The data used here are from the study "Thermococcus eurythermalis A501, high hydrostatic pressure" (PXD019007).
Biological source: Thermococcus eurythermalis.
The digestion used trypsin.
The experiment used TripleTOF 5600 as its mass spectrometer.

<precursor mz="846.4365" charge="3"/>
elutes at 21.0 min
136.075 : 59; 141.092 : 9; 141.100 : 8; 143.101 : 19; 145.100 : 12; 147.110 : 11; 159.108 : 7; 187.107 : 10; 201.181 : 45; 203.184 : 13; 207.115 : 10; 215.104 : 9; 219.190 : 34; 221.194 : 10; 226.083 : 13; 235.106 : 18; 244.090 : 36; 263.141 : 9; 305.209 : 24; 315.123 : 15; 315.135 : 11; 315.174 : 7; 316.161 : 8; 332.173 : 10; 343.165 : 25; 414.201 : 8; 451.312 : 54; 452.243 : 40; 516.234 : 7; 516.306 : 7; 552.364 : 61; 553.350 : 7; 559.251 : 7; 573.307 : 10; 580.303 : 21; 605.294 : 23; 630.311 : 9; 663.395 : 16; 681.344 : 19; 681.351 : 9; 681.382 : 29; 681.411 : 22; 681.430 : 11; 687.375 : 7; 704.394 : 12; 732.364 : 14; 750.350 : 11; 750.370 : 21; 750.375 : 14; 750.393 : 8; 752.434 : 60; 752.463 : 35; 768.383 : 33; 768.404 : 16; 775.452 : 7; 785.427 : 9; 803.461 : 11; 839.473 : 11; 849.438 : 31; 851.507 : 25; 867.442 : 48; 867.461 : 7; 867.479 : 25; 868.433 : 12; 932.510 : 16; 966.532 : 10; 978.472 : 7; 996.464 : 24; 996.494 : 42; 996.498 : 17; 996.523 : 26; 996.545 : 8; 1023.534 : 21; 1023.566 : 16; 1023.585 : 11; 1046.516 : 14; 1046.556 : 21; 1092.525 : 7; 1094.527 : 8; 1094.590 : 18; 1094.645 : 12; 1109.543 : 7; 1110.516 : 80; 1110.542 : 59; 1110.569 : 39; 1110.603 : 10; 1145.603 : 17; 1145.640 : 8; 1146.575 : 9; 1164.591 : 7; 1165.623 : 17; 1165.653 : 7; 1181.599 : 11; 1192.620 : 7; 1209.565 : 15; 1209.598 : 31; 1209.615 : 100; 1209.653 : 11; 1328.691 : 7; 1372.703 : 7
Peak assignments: 451.312 (y1 +K[+304.2054]), 552.364 (y2 +T), 681.411 (y3 +E), 752.434 (y4 +A), 851.507 (y5 +V), 966.532 (y6 +D), 1023.566 (y7 +G), 1094.590 (y8 +A), 1165.623 (y9 +A), 1328.691 (y10 +Y), 452.243 (b1 +[+304.2054]-M[+15.9949]), 580.303 (b2 +Q), 681.351 (b3 +T), 768.383 (b4 +S), 867.461 (b5 +V), 996.498 (b6 +E), 1110.542 (b7 +N), 1209.615 (b8 +V), 663.395 (y3-H2O), 516.306 (b2-CH4SO), 750.375 (b4-H2O), 849.438 (b5-H2O), 978.472 (b6-H2O), 1092.525 (b7-H2O), 1145.603 (b8-CH4SO), 244.090 (internal-AGD), 136.075 (Imm-Y), 305.209 (cleaved tag)
Suggested sequence: [+304.2054]-M[+15.9949]QTSVENVYAAGDVAETK[+304.2054] [99%]
Modified residues: an iTRAQ 8-plex tag on the N-terminus, oxidation on M1 and an iTRAQ 8-plex tag on K18
Molecular formula: C94[13C]14H177N27[15N]2O38S
Calculated mass: 2536.2940 Da
Precursor mass error: -2.5 ppm
Explained intensity: 41%
Bonds covered: 17 of 17
Precursor neutral mass: 2536.288 Da
Order not shown by the fragments: none